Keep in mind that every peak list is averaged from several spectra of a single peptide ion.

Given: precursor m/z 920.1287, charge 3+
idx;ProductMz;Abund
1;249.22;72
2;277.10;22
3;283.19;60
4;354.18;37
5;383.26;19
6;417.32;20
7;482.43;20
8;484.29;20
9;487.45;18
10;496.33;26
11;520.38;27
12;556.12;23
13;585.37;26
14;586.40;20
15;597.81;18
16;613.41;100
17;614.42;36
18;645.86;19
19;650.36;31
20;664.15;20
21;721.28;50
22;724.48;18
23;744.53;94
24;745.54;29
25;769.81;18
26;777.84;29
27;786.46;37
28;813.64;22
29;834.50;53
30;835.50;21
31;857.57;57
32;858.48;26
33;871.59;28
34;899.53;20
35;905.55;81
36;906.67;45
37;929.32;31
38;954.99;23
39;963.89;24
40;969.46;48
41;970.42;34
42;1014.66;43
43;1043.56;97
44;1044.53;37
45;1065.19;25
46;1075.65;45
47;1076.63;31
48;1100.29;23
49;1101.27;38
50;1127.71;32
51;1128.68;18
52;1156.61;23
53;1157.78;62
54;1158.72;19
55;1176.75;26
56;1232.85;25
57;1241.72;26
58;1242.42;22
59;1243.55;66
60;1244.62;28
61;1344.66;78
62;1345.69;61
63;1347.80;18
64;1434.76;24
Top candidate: LYPANATTN(deam)SSHGVTSIDAIMPVLER (highly likely)
Mods: deamidation on N9
Monoisotopic mass: 2757.3643 Da
Intensity explained: 45%
Bonds covered: 12 of 25
Protein match: Dihydroorotase (pyrC, P05020)
Organism: Escherichia coli
Order taken from the database: L1-Y2, P3-A4, N5-T7, N9-V14, D18-A19, P22-V23, L24-R26
Ions assigned: 417.32 is y3 +LER, 613.41 is y5 +PV, 744.53 is y6 +M, 857.57 is y7 +I, 1043.56 is y9 +DA, 1156.61 is y10 +I, 1243.55 is y11 +S, 1344.66 is y12 +T, 963.89 is y18^2+, 1014.66 is y19^2+ +T, 1157.78 is y22^2+ +NAT, 1241.72 is y24^2+ +PA, 277.10 is b2 +LY, 954.99 is y18-H2O^2+, 1232.85 is y24-H2O^2+, 249.22 is a2, 614.42 is y5 13C, 745.54 is y6 13C, 1044.53 is y9 13C, 1244.62 is y11 13C, 1345.69 is y12 13C

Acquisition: Derived from Escherichia coli. Tandem mass spectra were obtained by HCD. Expect fragment mass errors of up to 0.5 m/z.